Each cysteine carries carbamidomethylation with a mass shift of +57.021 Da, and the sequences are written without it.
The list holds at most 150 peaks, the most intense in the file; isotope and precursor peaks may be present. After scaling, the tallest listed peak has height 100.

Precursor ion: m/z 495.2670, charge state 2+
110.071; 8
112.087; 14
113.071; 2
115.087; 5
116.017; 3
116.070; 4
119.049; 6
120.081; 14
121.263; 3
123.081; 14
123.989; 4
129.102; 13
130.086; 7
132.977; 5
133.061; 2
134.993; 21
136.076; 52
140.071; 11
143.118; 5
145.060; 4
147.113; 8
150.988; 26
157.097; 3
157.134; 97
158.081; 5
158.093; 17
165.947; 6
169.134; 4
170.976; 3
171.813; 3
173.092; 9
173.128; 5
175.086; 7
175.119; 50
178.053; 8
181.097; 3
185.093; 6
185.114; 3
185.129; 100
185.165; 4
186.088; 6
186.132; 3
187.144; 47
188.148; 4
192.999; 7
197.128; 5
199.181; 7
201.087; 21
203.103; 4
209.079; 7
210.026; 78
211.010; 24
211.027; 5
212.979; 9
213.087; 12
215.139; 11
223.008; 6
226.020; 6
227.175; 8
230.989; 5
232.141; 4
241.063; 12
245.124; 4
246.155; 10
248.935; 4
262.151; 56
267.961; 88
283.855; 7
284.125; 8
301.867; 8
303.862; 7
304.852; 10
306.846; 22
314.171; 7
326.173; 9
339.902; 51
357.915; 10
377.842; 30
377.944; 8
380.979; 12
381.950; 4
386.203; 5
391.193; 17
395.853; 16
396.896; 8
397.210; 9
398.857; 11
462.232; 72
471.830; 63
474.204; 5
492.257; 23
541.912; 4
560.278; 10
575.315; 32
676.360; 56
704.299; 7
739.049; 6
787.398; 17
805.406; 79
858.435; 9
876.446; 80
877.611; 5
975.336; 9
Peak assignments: 175.119 is y1 | 262.151 is y2 | 391.193 is y3 | 462.232 is y4 | 575.315 is y5 | 676.360 is y6 | 805.406 is y7 | 876.446 is y8 | 185.129 is b2 | 314.171 is b3 | 158.093 is y1-17 | 245.124 is y2-17 | 787.398 is y7-18 | 858.435 is y8-18 | 397.210 is b4-18 | 157.134 is a2 | 173.092 is int(AQ[Deamidated]-28) | 187.144 is int(TI-28) | 197.128 is int(TI-18) | 201.087 is int(AQ[Deamidated]) | 215.139 is int(TI) | 112.087 is imm R-17 | 186.132 is b2 isotope | 188.148 is int(TI-28) isotope
Shortlist:
1. IAQ[Deamidated]TIAESR	almost certain
Calculated monoisotopic mass: 988.5189 Da; Explained intensity: 47%; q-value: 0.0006; Protein: Allophycocyanin alpha chain (apcA, P06112); Location: 39-47; Organism: Synechococcus sp.

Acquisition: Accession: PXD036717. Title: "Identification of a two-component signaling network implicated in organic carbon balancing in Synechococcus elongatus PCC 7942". The sample originates from Synechococcus elongatus PCC 7942 = FACHB-805. Sample details: strain: PCC 7942; material: cells; genotype: sucrose export strain (CscB-SPS); extract: streptavidin-enriched biotinylated proteins; comparison: ManS-APEX2 bait versus parent strain without fusion. The digesting enzyme was trypsin. For these measurements the instrument was Q Exactive. Multiply charged fragments may be listed at their singly charged m/z, since the data were charge-deconvoluted.